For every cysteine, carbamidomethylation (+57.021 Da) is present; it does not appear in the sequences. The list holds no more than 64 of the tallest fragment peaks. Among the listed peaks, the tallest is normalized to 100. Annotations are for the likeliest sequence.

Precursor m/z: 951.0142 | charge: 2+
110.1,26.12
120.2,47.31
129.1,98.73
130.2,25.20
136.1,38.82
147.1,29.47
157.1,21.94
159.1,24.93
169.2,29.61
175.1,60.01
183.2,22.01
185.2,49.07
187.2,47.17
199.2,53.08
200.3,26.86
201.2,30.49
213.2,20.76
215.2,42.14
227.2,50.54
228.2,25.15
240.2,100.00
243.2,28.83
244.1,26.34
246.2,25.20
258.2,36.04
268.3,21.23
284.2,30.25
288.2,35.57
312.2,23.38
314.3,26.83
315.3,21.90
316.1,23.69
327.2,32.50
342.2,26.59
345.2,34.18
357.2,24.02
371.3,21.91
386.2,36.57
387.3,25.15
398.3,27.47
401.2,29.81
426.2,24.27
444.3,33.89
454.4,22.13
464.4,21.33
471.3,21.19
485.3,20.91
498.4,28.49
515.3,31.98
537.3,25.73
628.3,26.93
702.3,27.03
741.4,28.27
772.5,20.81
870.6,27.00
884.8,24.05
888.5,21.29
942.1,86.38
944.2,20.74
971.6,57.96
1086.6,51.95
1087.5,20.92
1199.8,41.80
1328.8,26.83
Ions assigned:
157.1 y1-H2O
175.1 y1
240.2 b2-H2O
258.2 b2
288.2 y2
327.2 b3-H2O
345.2 b3
401.2 y3
426.2 b4-H2O
444.3 b4
498.4 y4-NH3
515.3 y4
628.3 y5 or b11-H2O²⁺
702.3 b6
741.4 y6
870.6 y7
942.1 precursor-H2O²⁺
971.6 y8
1086.6 y9
1087.5 y9+i
1199.8 y10
1328.8 y11
Best hit: EKSVEELN[Deamidated]TELLNLLR (0.99)
Precursor error: -0.8 ppm | Explained intensity: 40% | Backbone bonds with an ion: 13 of 15 | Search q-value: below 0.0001 | Order not fixed by the main ion series: E1-K2

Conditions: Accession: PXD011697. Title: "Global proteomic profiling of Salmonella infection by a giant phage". The sample was sourced from Salmonella phage SPN3US. The sample: material: cells; medium: M9CA medium with glucose. Enzymatic digestion was performed using trypsin. Data acquired on Orbitrap Fusion Lumos. Fragment m/z values are accurate only to about 0.5.